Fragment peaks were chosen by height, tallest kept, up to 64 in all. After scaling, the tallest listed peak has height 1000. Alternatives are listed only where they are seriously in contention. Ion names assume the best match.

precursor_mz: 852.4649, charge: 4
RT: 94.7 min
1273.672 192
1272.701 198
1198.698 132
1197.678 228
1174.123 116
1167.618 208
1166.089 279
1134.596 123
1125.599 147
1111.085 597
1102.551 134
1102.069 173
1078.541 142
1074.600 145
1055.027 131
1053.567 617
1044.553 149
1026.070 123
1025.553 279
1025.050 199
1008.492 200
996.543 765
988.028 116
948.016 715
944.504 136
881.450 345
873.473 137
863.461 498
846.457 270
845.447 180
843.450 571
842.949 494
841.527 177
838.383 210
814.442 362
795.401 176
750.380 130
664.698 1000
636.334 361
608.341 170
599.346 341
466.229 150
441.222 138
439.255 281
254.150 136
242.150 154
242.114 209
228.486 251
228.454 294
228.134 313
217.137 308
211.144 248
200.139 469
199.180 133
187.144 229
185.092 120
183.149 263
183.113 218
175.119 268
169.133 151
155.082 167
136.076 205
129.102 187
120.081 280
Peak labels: {"175.12": "y1", "841.53": "y6", "1197.68": "y10", "599.35": "y10++", "814.44": "y14++", "842.95": "y15++", "948.02": "y17++", "996.54": "y18++", "664.70": "y18+++", "1025.05": "y19++", "1053.57": "y20++", "1111.09": "y21++", "1167.62": "y22++", "1272.70": "y24++", "228.13": "b2", "750.38": "b8", "863.46": "b9", "988.03": "y18-NH3++", "1044.55": "y20-H2O++", "1102.07": "y21-H2O++", "1102.55": "y21-NH3++", "845.45": "b9-H2O", "200.14": "a2", "155.08": "int(GP)", "183.15": "int(LP-CO)", "211.14": "int(LP)", "242.15": "int(GAL)", "254.15": "int(PVG)", "439.26": "int(PLLD)", "466.23": "int(PVGPD)", "120.08": "imm. F", "843.45": "y15++ M+1", "1025.55": "y19++ M+1"}
Ranked matches:
1. QVPVGPDGLPLLDGGPPLGPFADGALDRHFLLR	0.90
Modifications: none | Chemical formula: C157H244N42O43 | Calculated mass: 3405.8197 Da | Cleavages seen: 14 of 32 | Protein: Splicing regulator ARVCF (ARVCF, O00192) | Position in protein: 138-170 | Neutral mass: 3405.830 Da | Order not shown by the fragments: Q1-V2, P3-G8, P10-L11, P17-L18, P20-D23, G24-D27, R28-L32

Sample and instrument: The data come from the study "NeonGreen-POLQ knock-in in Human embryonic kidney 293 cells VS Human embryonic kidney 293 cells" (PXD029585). This sample is of Homo sapiens origin. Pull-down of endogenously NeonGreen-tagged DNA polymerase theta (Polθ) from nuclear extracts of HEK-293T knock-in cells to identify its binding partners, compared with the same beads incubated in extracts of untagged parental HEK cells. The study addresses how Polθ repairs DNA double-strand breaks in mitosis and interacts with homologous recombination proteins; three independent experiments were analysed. Conditions of this sample: strain: HEK-293T; material: nuclear extract; extract: mNeonGreen-Trap immunoprecipitation. Protease used: trypsin. Instrument = Orbitrap Exploris 480; fragmentation = HCD.